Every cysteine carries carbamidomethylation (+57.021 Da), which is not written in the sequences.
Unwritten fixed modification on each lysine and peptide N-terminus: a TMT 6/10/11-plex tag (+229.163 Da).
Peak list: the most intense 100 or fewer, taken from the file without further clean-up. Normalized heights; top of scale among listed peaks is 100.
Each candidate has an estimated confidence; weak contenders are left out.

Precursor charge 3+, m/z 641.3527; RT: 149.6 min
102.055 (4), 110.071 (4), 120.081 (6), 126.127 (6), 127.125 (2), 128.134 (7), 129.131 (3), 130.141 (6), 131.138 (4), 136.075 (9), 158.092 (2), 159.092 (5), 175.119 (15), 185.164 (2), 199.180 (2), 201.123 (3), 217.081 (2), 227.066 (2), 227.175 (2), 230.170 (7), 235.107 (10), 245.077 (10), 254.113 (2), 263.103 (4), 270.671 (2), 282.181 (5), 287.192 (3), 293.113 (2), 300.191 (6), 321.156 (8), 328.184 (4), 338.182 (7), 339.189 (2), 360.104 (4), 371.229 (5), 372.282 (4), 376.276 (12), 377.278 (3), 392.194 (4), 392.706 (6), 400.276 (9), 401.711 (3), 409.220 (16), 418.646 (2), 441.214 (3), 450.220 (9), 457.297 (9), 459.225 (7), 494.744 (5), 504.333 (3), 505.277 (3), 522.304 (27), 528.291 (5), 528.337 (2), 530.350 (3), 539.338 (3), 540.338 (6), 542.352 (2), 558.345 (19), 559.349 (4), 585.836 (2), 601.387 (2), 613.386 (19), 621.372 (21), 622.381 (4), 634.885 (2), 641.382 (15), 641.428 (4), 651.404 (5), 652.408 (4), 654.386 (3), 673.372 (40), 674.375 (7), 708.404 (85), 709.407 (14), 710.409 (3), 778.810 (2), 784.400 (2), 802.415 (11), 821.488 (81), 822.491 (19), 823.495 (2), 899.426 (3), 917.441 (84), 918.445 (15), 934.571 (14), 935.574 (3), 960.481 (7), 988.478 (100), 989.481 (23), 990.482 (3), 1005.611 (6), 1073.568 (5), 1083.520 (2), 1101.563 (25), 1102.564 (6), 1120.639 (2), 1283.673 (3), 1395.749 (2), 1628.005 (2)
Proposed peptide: GLGTDEDAIISVLAYR
Estimated confidence: 99%
Runners-up: nothing close
Mods: only the fixed ones; Precursor mass error: +0.2 ppm; Backbone bonds with an ion: 15 of 15; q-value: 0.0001; Source protein: Annexin (ANXA5, A0ABI7ZFW7); Position in protein: 50-65; Species: Felis catus; Precursor neutral mass: 1921.036 Da; Stretches of unproven order: none
Peaks accounted for:
  102.055 immonium E
  126.127 reporter ion
  127.125 reporter ion
  128.134 reporter ion
  129.131 reporter ion
  130.141 reporter ion
  131.138 reporter ion
  136.075 immonium Y
  158.092 y1-NH3
  175.119 y1
  199.180 int II-CO
  201.123 int IS
  217.081 int TD
  227.066 int DE-H2O
  227.175 int II
  230.170 intact tag
  235.107 int AY
  245.077 int DE
  282.181 int ISV-H2O
  287.192 b1
  300.191 int ISV
  321.156 y2-NH3
  338.182 y2
  339.189 y2 M+1
  360.104 int DED
  371.229 int SVLA
  372.282 a2
  392.194 y3-NH3
  400.276 b2
  409.220 y3
  457.297 b3
  505.277 y4-NH3
  522.304 y4
  530.350 a4
  540.338 b4-H2O
  558.345 b4
  559.349 b4 M+1
  621.372 y5
  622.381 y5 M+1
  673.372 b5
  674.375 b5 M+1
  708.404 y6
  709.407 y6 M+1
  710.409 y6 M+2
  784.400 b6-H2O
  802.415 b6
  821.488 y7
  822.491 y7 M+1
  823.495 y7 M+2
  899.426 b7-H2O
  917.441 b7
  918.445 b7 M+1
  934.571 y8
  935.574 y8 M+1
  960.481 a8
  988.478 b8
  989.481 b8 M+1
  990.482 b8 M+2
  1005.611 y9
  1073.568 a9
  1101.563 b9
  1102.564 b9 M+1
  1120.639 y10
  1283.673 b11-H2O

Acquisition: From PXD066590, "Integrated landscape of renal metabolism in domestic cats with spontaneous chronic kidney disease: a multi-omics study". This sample is of Felis catus origin. Conditions of this sample: material: kidney medulla. The protein sample was treated with trypsin for digestion. The experiment used Orbitrap Fusion Lumos as its mass spectrometer.